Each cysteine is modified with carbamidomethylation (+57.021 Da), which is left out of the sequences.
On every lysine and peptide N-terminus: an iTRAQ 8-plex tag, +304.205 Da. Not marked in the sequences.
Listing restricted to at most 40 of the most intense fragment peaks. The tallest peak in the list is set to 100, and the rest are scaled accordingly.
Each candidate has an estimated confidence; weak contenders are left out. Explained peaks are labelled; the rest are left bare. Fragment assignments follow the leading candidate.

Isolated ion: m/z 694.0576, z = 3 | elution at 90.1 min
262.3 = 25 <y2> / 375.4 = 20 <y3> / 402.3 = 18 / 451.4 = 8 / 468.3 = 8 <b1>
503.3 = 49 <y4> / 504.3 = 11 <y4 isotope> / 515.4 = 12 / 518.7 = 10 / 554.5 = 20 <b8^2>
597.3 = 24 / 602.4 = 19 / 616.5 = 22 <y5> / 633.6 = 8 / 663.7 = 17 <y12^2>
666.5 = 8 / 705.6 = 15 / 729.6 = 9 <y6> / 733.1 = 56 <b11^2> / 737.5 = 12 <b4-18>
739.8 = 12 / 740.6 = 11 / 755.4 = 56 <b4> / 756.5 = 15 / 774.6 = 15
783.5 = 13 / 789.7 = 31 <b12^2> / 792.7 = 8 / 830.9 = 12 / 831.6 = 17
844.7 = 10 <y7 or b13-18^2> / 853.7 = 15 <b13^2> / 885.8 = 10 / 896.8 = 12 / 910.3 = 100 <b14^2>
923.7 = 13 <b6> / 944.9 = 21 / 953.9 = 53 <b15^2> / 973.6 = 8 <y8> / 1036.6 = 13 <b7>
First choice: YTSVPALAEDILQLSR (99%)
Mods: only the fixed ones | Elemental formula: C86[13C]7H154N23[15N]O29 | Theoretical neutral mass: 2079.1519 Da | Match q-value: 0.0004 | Order taken from the database: T2-V4, P5-A6, E9-D10

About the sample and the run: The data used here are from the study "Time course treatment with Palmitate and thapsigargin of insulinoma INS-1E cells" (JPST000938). The sample was obtained from Rattus rattus. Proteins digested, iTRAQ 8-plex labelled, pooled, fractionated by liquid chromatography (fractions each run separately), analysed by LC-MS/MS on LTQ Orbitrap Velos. Conditions of this sample: material: INS-1E insulinoma cells; strain: INS-1E. Enzyme: trypsin. Which instrument and fragmentation? LTQ Orbitrap Velos and CID. Low-resolution MS/MS; allow 0.5 m/z on fragment masses.